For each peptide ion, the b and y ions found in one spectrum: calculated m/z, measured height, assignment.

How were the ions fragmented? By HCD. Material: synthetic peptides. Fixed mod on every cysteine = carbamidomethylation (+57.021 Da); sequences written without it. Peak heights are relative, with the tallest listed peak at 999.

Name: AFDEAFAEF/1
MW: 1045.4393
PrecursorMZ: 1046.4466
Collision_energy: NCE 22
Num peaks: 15
166.086 3 y1
219.113 50 b2
295.129 61 y2
334.140 84 b3
366.166 41 y3
463.182 290 b4
513.234 255 y4
534.219 826 b5
584.271 97 y5
681.288 899 b6
713.314 41 y6
752.325 985 b7
828.341 33 y7
881.368 999 b8
975.409 3 y8

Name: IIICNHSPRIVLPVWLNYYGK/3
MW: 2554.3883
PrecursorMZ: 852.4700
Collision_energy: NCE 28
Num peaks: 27
147.113 214 y1
204.134 453 y2
227.175 865 b2
340.259 174 b3
367.198 318 y3
530.261 140 y4
570.298 237 y9 2+
602.835 187 b10 2+
644.304 214 y5
652.369 467 b11 2+
708.911 669 b12 2+
751.392 204 b6
757.388 130 y6
806.971 399 b14 2+
859.493 210 y14 2+
900.011 326 b15 2+
903.009 370 y15 2+
943.467 235 y7
971.539 169 y16 2+
1013.575 232 b17 2+
1028.560 222 y17 2+
1042.536 97 y8
1095.106 157 b18 2+
1108.575 710 y18 2+
1139.588 404 y9
1165.117 999 y19 2+
1416.814 130 b12

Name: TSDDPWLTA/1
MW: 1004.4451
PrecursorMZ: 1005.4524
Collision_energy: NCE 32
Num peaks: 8
189.087 270 b2
304.114 175 b3
419.141 758 b4
516.194 884 b5
587.319 431 y5
702.273 999 b6
815.357 919 b7
916.405 195 b8

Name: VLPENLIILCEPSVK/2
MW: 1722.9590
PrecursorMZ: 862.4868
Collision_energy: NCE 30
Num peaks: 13
147.113 127 y1
333.213 43 y3
430.266 463 y4
553.298 81 b5
559.309 128 y5
666.382 137 b6
719.339 386 y6
756.411 66 y13 2+
779.466 71 b7
832.423 766 y7
945.507 999 y8
1058.591 477 y9
1171.676 338 y10

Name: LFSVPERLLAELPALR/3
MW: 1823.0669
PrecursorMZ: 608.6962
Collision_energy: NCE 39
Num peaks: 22
175.119 257 y1
228.650 16 y4 2+
261.160 216 b2
288.203 17 y2
348.192 87 b3
359.240 22 y3
456.293 220 y4
569.377 194 y5
576.367 141 y10 2+
640.888 16 y11 2+
689.414 794 y12 2+
698.420 76 y6
738.948 134 y13 2+
769.457 163 y7
782.464 999 y14 2+
825.485 6 b15 2+
829.457 12 b7
855.999 218 y15 2+
882.541 100 y8
942.541 6 b8
1126.662 6 b10
1255.704 25 b11

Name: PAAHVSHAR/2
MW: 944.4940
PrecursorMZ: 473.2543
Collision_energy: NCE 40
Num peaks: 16
169.097 470 b2
175.119 999 y1
240.134 251 b3
246.156 55 y2
285.161 37 y5 2+
353.691 227 y6 2+
377.193 105 b4
383.215 62 y3
389.209 277 y7 2+
424.728 99 y8 2+
470.247 394 y4
569.315 422 y5
706.374 200 y6
771.390 43 b8
777.411 111 y7
848.449 155 y8